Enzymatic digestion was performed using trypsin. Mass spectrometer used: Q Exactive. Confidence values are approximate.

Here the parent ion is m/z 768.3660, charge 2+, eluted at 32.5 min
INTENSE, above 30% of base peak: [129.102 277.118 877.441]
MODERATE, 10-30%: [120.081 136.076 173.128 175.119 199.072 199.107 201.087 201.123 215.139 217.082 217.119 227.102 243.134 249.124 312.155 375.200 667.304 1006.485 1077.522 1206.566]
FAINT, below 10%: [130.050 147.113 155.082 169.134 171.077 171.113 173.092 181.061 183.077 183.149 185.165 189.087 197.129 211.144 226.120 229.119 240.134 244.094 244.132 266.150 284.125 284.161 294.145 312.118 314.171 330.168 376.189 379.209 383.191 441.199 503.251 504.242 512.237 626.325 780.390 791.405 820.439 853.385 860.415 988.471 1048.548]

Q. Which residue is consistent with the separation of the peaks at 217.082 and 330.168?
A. The interval measures 113.086 and matches leucine or isoleucine (L/I), residue mass 113.084.

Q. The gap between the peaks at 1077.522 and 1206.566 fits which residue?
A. The two peaks differ by 129.044; this matches glutamate (E), residue mass 129.043.

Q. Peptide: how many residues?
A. Peptide length = 13 residues.

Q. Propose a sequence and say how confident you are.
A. ESLEAEPLYEAER, confident

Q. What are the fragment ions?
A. 136.076: imm. Y | 173.092: internal EA-CO | 173.128: internal SL-CO | 175.119: y(1) | 183.077: internal EA-H2O | 183.149: internal PL-CO | 189.087: a(2) | 199.072: b(2)-H2O | 199.107: internal EP-CO | 201.087: internal EA | 201.123: internal SL | 211.144: internal PL | 215.139: internal LE-CO | 217.082: b(2) | 227.102: internal EP | 243.134: internal LE | 312.155: b(3)-H2O | 314.171: internal LEA | 330.168: b(3) | 375.200: y(3) | 441.199: b(4)-H2O | 503.251: internal EPLY | 504.242: y(4) | 512.237: b(5)-H2O | 667.304: y(5) | 780.390: y(6) | 860.415: y(7)-NH3 | 877.441: y(7) | 988.471: y(8)-H2O | 1006.485: y(8) | 1077.522: y(9) | 1206.566: y(10)

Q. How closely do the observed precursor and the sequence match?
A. Theoretical m/z = 768.3648, thus error = +1.5 ppm.